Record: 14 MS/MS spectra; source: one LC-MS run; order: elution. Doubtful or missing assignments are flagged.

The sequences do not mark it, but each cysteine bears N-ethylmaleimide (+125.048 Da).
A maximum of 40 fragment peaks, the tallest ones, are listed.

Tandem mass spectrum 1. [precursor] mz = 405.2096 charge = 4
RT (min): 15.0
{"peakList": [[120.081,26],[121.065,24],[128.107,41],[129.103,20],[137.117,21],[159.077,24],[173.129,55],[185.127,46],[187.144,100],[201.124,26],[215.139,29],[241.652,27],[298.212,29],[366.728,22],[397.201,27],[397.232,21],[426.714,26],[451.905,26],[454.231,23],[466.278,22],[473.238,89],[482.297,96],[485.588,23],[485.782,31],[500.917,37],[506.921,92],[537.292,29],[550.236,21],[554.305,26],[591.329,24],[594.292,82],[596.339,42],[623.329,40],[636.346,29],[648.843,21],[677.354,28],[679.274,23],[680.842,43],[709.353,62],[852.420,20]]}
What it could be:
* VTGDM[Oxidation]QTHK[Label:13C(6)15N(2)]NPSLR[Label:13C(6)15N(4)] (prob. 99%)
Assignments: 159.08 [int. TG]; 173.13 [a(2)]; 185.13 [y(1)]; 201.12 [b(2)]; 241.65 [y(4)^2+]; 298.21 [y(2)]; 366.73 [y(6)^2+]; 454.23 [y(11)^3+]; 473.24 [y(12)^3+]; 482.30 [y(4)]; 485.78 [y(8)^2+]; 506.92 [y(13)^3+]; 591.33 [y(10)-CH4SO^2+]; 596.34 [y(5)]; 623.33 [y(10)^2+]; 648.84 [y(11)-CH4SO^2+]; 677.35 [y(12)-CH4SO^2+]; 680.84 [y(11)^2+]; 709.35 [y(12)^2+]

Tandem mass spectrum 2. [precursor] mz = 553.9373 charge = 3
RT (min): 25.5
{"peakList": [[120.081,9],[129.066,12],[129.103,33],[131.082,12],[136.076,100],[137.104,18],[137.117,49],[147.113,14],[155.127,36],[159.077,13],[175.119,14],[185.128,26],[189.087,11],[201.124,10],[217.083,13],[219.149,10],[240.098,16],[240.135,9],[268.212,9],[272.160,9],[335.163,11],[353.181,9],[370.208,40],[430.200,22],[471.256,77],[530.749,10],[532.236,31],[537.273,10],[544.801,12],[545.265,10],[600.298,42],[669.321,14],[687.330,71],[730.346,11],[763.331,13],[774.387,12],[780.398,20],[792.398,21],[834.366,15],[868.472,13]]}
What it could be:
* EQLK[Label:13C(6)15N(2)]ESSYSETGQR[Label:13C(6)15N(4)] (prob. 90%)
Assignments: 131.08 [int. TG-CO]; 136.08 [imm. Y]; 159.08 [int. TG]; 185.13 [y(1)]; 189.09 [int. ES-CO]; 217.08 [int. ES]; 240.10 [b(2)-H2O]; 335.16 [y(6)-H2O^2+]; 353.18 [b(3)-H2O]; 370.21 [y(3)]; 471.26 [y(4)]; 600.30 [y(5)]; 669.32 [y(6)-H2O]; 687.33 [y(6)]; 792.40 [b(7)-H2O]

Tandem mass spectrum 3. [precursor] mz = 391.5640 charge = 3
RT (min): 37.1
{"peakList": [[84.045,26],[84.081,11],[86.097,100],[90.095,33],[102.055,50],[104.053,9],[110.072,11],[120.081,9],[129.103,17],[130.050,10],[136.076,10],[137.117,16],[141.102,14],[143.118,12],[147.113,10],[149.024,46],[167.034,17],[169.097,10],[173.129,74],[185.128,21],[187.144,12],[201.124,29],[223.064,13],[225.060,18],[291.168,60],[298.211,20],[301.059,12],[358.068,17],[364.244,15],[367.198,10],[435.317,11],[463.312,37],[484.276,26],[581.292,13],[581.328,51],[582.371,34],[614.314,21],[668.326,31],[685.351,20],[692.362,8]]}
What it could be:
* K[Label:13C(6)15N(2)]VAGVEPGELR[Label:13C(6)15N(4)] (prob. 99%)
Assignments: 84.05 [imm. E-H2O]; 86.10 [imm. L/I]; 102.06 [imm. E]; 185.13 [y(1)]; 291.17 [y(5)^2+]; 298.21 [y(2)]; 364.24 [b(4)]; 435.32 [a(5)]; 463.31 [b(5)]; 484.28 [y(4)]; 581.33 [y(5)]; 692.36 [y(6)-H2O]

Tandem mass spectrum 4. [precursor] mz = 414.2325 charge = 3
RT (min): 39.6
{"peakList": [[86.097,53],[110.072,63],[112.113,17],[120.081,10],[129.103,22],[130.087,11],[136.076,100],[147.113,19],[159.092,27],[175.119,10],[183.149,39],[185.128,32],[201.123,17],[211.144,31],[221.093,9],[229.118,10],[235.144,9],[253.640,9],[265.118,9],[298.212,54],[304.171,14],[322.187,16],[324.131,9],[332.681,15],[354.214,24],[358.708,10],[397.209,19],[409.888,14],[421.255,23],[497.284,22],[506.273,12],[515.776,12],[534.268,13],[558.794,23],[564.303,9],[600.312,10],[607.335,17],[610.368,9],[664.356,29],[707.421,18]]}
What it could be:
* [Delta:H(2)C(2)]-IAADHPLVGGHK (prob. 70%)
* something else (prob. 30%)
Assignments: 86.10 [imm. L/I]; 110.07 [imm. H]; 112.11 [a(1)]; 129.10 [y(1)-H2O]; 130.09 [y(1)-NH3]; 147.11 [y(1)]; 183.15 [a(2)]; 211.14 [b(2)]; 324.13 [int. ADH]; 354.21 [y(7)^2+]; 397.21 [b(4)]; 497.28 [y(5)]; 506.27 [a(5)]; 515.78 [y(10)^2+]; 534.27 [b(5)]; 610.37 [y(6)]; 707.42 [y(7)]

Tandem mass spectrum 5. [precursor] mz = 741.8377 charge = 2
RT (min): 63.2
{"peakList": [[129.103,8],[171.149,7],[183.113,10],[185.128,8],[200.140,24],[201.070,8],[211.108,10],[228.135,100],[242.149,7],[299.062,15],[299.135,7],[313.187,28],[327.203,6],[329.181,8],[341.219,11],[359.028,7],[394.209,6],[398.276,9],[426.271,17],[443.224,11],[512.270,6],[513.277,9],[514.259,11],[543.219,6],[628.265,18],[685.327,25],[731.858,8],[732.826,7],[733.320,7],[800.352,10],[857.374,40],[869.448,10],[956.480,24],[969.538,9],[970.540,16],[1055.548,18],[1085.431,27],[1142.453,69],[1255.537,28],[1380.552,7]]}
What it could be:
* LNLGCGDGNANSGR[Label:13C(6)15N(4)] (prob. 99%)
Assignments: 185.13 [y(1)]; 200.14 [a(2)]; 211.11 [b(2)-NH3]; 228.14 [b(2)]; 242.15 [y(2)]; 329.18 [y(3)]; 341.22 [b(3)]; 443.22 [y(4)]; 514.26 [y(5)]; 543.22 [y(10)^2+]; 685.33 [y(7)]; 732.83 [precursor-H2O^2+]; 733.32 [precursor-NH3^2+]; 800.35 [y(8)]; 857.37 [y(9)]; 1085.43 [y(10)]; 1142.45 [y(11)]; 1255.54 [y(12)]

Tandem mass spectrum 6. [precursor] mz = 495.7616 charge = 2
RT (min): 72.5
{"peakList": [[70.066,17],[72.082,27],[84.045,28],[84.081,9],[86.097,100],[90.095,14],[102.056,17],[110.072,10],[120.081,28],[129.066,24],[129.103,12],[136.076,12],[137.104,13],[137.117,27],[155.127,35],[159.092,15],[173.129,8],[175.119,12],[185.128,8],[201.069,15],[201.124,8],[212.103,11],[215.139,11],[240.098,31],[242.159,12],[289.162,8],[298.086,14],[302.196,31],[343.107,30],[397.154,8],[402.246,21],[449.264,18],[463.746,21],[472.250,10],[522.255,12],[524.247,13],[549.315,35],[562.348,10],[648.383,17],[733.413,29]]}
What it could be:
* EQGNLFFK[Label:13C(6)15N(2)] (prob. 99%)
Assignments: 84.05 [imm. E-H2O]; 86.10 [imm. L/I]; 102.06 [a(1)]; 120.08 [imm. F]; 137.12 [y(1)-H2O]; 155.13 [y(1)]; 240.10 [b(2)-H2O]; 302.20 [y(2)]; 449.26 [y(3)]; 524.25 [b(5)-H2O]; 562.35 [y(4)]; 733.41 [y(6)]

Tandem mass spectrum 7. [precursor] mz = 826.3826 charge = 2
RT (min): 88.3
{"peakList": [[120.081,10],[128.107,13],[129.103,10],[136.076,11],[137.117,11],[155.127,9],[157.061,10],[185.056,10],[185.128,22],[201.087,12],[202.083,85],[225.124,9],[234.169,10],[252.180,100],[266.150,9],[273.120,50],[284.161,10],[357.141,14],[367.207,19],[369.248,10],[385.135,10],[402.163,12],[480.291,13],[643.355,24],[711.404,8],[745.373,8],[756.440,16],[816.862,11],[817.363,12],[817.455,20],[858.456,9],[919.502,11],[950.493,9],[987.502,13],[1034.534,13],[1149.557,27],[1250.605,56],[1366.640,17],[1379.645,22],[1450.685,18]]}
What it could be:
* SNAETDDYLYLDPK[Label:13C(6)15N(2)] (prob. 99%)
Assignments: 136.08 [imm. Y]; 137.12 [y(1)-H2O]; 155.13 [y(1)]; 185.06 [b(2)-NH3]; 201.09 [int. AE]; 202.08 [b(2)]; 234.17 [y(2)-H2O]; 252.18 [y(2)]; 273.12 [b(3)]; 367.21 [y(3)]; 385.14 [b(4)-NH3]; 402.16 [b(4)]; 480.29 [y(4)]; 643.36 [y(5)]; 756.44 [y(6)]; 919.50 [y(7)]; 1034.53 [y(8)]; 1149.56 [y(9)]; 1250.61 [y(10)]; 1379.65 [y(11)]; 1450.69 [y(12)]

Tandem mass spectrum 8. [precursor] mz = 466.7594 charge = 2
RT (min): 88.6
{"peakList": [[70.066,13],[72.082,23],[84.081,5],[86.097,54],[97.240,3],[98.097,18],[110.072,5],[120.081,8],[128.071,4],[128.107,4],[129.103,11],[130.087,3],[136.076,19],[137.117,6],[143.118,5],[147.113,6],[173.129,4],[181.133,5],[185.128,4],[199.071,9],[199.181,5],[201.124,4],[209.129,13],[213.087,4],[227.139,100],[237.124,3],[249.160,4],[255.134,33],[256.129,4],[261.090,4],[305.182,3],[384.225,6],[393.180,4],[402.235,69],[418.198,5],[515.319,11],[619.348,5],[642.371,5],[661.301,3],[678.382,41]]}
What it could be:
* [Delta:H(2)C(2)]-EVYLPGTK (prob. 85%)
* something else (prob. 15%)
Assignments: 70.07 [imm. P]; 72.08 [imm. V]; 84.08 [imm. K-NH3]; 86.10 [imm. L/I]; 128.07 [a(1)]; 129.10 [y(1)-H2O]; 130.09 [y(1)-NH3]; 136.08 [imm. Y]; 147.11 [y(1)]; 227.14 [a(2)]; 237.12 [b(2)-H2O]; 249.16 [y(5)-H2O^2+]; 255.13 [b(2)]; 256.13 [int. PGT]; 305.18 [y(3)]; 384.23 [y(4)-H2O]; 402.24 [y(4)]; 418.20 [b(3)]; 515.32 [y(5)]; 678.38 [y(6)]

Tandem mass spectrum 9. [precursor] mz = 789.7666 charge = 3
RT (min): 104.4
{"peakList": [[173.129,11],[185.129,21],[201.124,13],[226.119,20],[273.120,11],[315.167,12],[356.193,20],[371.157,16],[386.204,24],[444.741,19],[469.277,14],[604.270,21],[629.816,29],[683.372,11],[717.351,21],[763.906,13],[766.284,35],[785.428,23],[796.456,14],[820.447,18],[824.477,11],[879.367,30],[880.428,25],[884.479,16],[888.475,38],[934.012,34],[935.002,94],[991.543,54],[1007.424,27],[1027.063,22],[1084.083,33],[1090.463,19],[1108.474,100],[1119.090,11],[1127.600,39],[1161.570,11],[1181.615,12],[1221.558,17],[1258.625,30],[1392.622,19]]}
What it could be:
* ISNALTQLSTTEK[Label:13C(6)15N(2)]GNVETFVAK[Label:13C(6)15N(2)] (prob. 90%)
Assignments: 173.13 [a(2)]; 201.12 [b(2)]; 273.12 [int. SNA]; 315.17 [b(3)]; 386.20 [b(4)]; 763.91 [y(14)^2+]; 820.45 [y(15)^2+]; 884.48 [y(16)^2+]; 935.00 [y(17)^2+]; 991.54 [y(18)^2+]; 1027.06 [y(19)^2+]; 1084.08 [y(20)^2+]; 1119.09 [y(21)-NH3^2+]; 1127.60 [y(21)^2+]

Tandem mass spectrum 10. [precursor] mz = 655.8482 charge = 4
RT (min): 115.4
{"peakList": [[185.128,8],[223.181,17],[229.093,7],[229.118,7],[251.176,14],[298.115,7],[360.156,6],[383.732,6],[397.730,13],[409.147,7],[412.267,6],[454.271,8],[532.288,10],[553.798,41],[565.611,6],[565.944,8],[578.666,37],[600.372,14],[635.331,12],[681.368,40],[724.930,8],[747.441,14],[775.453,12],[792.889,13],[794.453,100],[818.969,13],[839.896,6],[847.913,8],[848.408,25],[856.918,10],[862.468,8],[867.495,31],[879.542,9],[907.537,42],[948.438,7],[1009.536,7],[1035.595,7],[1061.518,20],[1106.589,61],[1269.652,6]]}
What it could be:
* ALARPGDLIQNNSYPFDFPKVEK selected as M+1 (prob. 99%)
Assignments: 185.13 [b(2)]; 229.09 [int. NN]; 229.12 [int. DL]; 360.16 [int. PFD]; 397.73 [b(8)^2+]; 412.27 [b(4)]; 454.27 [b(9)^2+]; 553.80 [y(9)^2+]; 600.37 [y(5)]; 635.33 [y(10)^2+]; 681.37 [b(7)]; 747.44 [y(6)]; 792.89 [y(13)^2+]; 794.45 [b(8)]; 847.91 [y(14)-H2O^2+]; 848.41 [y(14)-NH3^2+]; 856.92 [y(14)^2+]; 862.47 [y(7)]; 879.54 [a(9)]; 907.54 [b(9)]; 1009.54 [y(8)]; 1035.60 [b(10)]; 1106.59 [y(9)]; 1269.65 [y(10)]

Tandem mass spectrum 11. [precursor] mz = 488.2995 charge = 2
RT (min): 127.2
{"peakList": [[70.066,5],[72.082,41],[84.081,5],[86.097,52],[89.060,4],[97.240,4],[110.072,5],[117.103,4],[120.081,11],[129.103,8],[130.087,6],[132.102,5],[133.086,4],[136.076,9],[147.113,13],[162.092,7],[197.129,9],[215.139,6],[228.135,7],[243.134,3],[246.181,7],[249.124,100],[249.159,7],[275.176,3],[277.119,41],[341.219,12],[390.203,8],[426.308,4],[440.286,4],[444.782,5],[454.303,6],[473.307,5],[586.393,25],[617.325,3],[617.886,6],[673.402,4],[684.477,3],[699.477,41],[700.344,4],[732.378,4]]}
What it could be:
* [Delta:H(2)C(2)]-SYILNIVK (prob. 55%)
* something else (prob. 45%)
Assignments: 72.08 [imm. V]; 84.08 [imm. K-NH3]; 86.10 [imm. L/I]; 129.10 [y(1)-H2O]; 130.09 [y(1)-NH3]; 136.08 [imm. Y]; 147.11 [y(1)]; 228.14 [int. LN]; 246.18 [y(2)]; 249.12 [a(2)]; 277.12 [b(2)]; 341.22 [int. ILN]; 390.20 [b(3)]; 440.29 [int. LNIV]; 454.30 [int. ILNI]; 473.31 [y(4)]; 586.39 [y(5)]; 617.33 [b(5)]; 699.48 [y(6)]

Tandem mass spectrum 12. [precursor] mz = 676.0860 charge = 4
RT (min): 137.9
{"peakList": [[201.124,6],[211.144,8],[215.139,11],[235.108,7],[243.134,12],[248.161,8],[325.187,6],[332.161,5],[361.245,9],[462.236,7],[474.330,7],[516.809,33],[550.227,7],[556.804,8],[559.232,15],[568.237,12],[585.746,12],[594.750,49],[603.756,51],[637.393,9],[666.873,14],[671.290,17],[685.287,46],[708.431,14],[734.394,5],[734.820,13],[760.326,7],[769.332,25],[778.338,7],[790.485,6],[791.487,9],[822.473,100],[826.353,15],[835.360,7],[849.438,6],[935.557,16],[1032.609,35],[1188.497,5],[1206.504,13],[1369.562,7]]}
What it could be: not identified

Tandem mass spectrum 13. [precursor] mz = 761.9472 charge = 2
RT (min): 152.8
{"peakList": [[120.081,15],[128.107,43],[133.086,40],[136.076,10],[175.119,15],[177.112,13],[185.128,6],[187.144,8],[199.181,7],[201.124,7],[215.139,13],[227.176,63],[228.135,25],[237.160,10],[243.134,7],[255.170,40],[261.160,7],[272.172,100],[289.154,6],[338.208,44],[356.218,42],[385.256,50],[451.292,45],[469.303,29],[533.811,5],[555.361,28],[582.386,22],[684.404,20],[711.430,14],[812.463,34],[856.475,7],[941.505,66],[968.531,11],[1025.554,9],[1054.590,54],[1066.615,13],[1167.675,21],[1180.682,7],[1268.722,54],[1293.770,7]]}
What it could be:
* [Acetyl]-LVTLLEQEGIIPR (prob. 85%)
* something else (prob. 15%)
Assignments: 128.11 [a(1)]; 175.12 [y(1)]; 187.14 [int. TL-CO]; 201.12 [int. VT]; 215.14 [int. TL]; 227.18 [a(2)]; 237.16 [b(2)-H2O]; 243.13 [int. LE]; 255.17 [b(2)]; 272.17 [y(2)]; 338.21 [b(3)-H2O]; 356.22 [b(3)]; 385.26 [y(3)]; 451.29 [b(4)-H2O]; 469.30 [b(4)]; 555.36 [y(5)]; 582.39 [b(5)]; 684.40 [y(6)]; 711.43 [b(6)]; 812.46 [y(7)]; 941.51 [y(8)]; 968.53 [b(8)]; 1025.55 [b(9)]; 1054.59 [y(9)]; 1167.68 [y(10)]; 1268.72 [y(11)]

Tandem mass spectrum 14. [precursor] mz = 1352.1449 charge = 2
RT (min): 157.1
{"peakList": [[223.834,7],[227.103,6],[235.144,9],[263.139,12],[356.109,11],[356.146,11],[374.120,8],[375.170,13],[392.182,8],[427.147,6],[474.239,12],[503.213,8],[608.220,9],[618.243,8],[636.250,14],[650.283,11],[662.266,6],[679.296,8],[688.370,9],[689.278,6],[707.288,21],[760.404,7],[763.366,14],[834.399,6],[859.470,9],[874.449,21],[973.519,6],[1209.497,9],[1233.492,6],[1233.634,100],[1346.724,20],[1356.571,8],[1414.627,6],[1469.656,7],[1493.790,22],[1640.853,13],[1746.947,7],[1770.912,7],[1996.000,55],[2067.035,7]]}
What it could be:
* YVEEDAPEEFFIPYVWTLVCK selected as M+1 (prob. 99%)
Assignments: 227.10 [int. PE]; 235.14 [a(2)]; 263.14 [b(2)]; 356.11 [int. EED-H2O]; 356.15 [int. PEE]; 374.12 [int. EED]; 375.17 [y(2)]; 392.18 [b(3)]; 474.24 [y(3)]; 503.21 [b(4)-H2O]; 618.24 [b(5)-H2O]; 636.25 [b(5)]; 650.28 [int. PEEFF]; 679.30 [a(6)]; 688.37 [y(5)]; 689.28 [b(6)-H2O]; 707.29 [b(6)]; 760.40 [int. PYVWTL]; 763.37 [int. PEEFFI]; 874.45 [y(6)]; 973.52 [y(7)]; 1209.50 [b(10)]; 1233.63 [y(9)]; 1346.72 [y(10)]; 1356.57 [b(11)]; 1469.66 [b(12)]; 1493.79 [y(11)]; 1640.85 [y(12)]; 1996.00 [y(15)]; 2067.04 [y(16)]

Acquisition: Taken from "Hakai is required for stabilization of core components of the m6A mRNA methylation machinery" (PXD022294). The sample was obtained from Drosophila melanogaster. Sample details: strain: S2R+; material: cells; silac mix: Hakai knockdown (heavy) vs lacZ control knockdown (light), forward. Proteins were subjected to digestion with trypsin. The peptide ions were fragmented by HCD; the mass spectrometer was Q Exactive Plus.